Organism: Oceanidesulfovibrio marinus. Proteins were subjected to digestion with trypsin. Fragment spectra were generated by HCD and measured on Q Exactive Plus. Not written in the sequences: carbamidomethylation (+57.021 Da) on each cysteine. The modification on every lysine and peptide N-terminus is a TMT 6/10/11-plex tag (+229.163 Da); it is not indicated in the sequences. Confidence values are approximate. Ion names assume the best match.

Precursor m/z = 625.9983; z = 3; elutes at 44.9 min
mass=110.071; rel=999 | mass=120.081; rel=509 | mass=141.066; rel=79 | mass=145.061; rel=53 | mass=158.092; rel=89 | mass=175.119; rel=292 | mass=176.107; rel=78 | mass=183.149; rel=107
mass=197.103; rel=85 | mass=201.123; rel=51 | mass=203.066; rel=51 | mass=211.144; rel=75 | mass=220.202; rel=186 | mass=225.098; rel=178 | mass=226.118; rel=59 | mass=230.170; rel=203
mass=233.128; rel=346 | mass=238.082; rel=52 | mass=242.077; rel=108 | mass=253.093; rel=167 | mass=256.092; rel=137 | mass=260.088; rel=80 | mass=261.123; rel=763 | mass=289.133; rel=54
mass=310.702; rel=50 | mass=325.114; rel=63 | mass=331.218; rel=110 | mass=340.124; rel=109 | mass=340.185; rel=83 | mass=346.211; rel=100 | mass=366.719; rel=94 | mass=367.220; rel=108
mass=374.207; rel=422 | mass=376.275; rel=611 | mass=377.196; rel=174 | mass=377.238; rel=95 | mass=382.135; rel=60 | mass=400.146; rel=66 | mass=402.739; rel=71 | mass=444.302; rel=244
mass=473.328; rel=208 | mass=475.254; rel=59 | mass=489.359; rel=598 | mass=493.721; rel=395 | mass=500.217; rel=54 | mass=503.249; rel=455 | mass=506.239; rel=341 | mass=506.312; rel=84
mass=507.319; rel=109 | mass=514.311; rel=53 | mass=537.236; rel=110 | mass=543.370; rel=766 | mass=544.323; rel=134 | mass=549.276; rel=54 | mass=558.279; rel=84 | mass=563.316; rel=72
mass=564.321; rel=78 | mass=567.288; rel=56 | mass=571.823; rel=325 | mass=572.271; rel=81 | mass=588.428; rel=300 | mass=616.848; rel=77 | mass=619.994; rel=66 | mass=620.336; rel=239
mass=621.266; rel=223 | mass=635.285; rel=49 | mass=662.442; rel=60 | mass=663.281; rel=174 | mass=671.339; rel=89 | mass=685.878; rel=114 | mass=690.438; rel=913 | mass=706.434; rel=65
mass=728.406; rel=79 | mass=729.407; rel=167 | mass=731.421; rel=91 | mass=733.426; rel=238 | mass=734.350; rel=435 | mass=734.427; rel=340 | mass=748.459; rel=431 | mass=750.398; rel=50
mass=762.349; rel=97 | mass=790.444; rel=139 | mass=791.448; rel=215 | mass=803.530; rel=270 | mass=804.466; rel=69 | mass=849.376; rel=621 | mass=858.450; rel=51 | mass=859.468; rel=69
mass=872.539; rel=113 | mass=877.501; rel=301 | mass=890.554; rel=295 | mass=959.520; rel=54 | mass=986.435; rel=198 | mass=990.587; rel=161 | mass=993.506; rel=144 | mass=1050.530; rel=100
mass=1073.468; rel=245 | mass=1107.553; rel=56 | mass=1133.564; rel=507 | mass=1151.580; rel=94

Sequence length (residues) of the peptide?
The peptide has 14 residues.

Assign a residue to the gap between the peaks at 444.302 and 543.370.
The spacing of 99.068 matches valine (V), whose residue mass is 99.068.

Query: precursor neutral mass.
That works out to 1874.973 Da: (m/z − 1.00728) × 3.

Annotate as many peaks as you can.
110.071	Imm-H
120.081	Imm-F
158.092	y1-17
175.119	y1
197.103	internal-SH-28
201.123	internal-IS
225.098	internal-SH
230.170	cleaved tag
253.093	internal-HD
289.133	y2-17
331.218	b1
340.124	internal-SHD
377.196	y3
444.302	b2
493.721	y8^2+
506.239	y4
514.311	b7^2+
537.236	y9^2+
543.370	b3
571.823	b8^2+
619.994	precursor-18^3+
621.266	y5
662.442	a4
685.878	b10^2+
690.438	b4
734.350	y6
750.398	b11^2+
849.376	y7
872.539	b6-18
890.554	b6
986.435	y8
1073.468	y9

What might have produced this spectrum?
  TIVFISHDLDEAMR (confident)

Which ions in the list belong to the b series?
b1, b2, b3, b4, b6, b7, b8, b10 and b11.

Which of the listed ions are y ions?
y1, y3, y4, y5, y6, y7, y8 and y9.